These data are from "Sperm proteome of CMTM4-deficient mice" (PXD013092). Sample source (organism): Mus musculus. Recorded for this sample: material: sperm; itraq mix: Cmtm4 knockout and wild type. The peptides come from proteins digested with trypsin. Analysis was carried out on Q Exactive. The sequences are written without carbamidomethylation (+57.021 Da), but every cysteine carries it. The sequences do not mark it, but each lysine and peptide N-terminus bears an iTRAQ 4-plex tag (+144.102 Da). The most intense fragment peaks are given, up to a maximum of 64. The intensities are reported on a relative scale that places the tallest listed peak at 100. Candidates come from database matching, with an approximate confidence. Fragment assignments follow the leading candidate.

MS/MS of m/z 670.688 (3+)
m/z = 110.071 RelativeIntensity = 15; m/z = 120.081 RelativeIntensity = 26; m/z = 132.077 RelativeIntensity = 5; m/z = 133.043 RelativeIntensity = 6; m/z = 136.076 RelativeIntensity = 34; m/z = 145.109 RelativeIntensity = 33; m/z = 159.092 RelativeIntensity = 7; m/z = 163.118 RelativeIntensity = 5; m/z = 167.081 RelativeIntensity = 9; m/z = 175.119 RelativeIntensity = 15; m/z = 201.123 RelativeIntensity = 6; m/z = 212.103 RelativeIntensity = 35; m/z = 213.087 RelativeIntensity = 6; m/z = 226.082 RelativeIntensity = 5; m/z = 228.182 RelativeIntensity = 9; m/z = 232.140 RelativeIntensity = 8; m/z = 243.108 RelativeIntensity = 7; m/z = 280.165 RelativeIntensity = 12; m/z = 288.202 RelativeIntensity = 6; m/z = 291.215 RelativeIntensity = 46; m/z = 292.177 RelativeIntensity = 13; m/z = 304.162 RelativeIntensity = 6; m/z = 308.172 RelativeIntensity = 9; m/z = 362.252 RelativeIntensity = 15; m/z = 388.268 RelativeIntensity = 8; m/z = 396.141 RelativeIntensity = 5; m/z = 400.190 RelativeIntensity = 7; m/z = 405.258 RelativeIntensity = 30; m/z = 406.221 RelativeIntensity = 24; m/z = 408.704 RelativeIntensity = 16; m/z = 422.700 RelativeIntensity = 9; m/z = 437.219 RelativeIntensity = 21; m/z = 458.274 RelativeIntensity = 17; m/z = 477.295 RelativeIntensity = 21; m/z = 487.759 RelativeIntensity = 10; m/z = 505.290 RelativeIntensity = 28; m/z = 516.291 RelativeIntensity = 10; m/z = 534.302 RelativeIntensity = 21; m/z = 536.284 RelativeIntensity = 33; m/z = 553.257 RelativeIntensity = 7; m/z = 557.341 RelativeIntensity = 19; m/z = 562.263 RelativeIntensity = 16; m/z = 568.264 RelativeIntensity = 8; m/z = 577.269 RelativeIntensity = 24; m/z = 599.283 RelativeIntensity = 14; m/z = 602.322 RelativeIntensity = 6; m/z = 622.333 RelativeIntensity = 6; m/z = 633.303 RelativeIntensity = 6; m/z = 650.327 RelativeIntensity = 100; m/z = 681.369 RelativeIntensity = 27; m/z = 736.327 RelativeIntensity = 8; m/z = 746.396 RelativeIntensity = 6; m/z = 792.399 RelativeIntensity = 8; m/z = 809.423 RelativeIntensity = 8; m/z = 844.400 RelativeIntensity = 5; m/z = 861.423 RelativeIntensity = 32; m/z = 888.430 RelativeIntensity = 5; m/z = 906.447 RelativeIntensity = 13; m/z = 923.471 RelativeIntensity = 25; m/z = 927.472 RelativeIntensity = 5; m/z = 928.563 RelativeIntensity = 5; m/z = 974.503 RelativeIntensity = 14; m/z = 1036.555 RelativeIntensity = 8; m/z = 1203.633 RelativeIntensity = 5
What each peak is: y1 +K at 291.215; y2 +N at 405.258; y3 +E at 534.302; y4 +F at 681.369; y5 +Q at 809.423; y6 +N at 923.471; y7 +I at 1036.555; b1 +Y at 308.172; b2 +E at 437.219; b3 +V at 536.284; b4 +N at 650.327; b6 +PN at 861.423; b7 +L at 974.503; y3-H2O at 516.291; y5-NH3 at 792.399; y6-NH3 at 906.447; b4-NH3 at 633.303; b6-NH3 at 844.400; a4 at 622.333; internal-NP at 212.103; internal-NQ at 243.108; imm(F) at 120.081; imm(Y) at 136.076; tag ion at 145.109
Peptide: YEVNPNLINQFENK, 0.99
Formula: C85[13C]6H140N22[15N]2O27
Theoretical neutral mass: 2009.0462 Da
Intensity explained: 57%
Bonds covered: 12 of 13
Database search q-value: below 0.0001
Source protein: CTP synthase 2 (Ctps2, P70303)
Position in protein: 482-495